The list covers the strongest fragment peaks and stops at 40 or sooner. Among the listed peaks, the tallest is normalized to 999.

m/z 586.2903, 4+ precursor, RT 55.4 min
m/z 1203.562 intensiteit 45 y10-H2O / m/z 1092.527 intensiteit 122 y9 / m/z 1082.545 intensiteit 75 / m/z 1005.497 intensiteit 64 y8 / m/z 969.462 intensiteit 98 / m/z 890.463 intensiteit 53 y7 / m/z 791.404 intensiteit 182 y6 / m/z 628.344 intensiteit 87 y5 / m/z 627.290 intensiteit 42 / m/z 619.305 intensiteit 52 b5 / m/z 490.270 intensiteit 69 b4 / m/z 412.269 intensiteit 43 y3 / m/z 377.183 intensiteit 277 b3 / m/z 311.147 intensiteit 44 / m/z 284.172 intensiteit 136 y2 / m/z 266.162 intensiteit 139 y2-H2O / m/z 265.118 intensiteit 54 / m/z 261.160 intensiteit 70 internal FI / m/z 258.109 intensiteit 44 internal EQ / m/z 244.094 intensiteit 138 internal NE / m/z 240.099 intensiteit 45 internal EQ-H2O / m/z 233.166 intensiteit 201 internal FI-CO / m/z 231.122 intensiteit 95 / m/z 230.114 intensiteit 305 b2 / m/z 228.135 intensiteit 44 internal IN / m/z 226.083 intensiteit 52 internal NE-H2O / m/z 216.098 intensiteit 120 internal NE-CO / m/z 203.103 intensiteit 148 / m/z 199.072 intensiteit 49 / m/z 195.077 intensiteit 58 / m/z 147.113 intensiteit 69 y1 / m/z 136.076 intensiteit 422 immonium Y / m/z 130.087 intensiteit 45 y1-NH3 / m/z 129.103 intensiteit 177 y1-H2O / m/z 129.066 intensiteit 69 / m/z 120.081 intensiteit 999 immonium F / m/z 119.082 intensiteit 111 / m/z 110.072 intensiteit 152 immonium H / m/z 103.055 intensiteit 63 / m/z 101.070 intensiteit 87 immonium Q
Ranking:
1. TQFIEQFINESDVYSEKHK - secure, 99%
Formula: C105H156N26O35 | Monoisotopic mass: 2341.1226 Da | Mass error: +4.0 ppm | Bonds covered: 12 of 18 | Protein match: Arginine deiminase (arcA, A0AA87TEY8) | Location: 83-101 | Neutral mass: 2341.132 Da | Order not fixed by the main ion series: T1-Q2, Q6-E10, S15-E16

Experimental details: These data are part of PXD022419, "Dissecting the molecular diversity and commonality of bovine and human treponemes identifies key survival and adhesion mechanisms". Sample conditions: material: cell pellet. Protease: trypsin. MS/MS acquired on Q Exactive.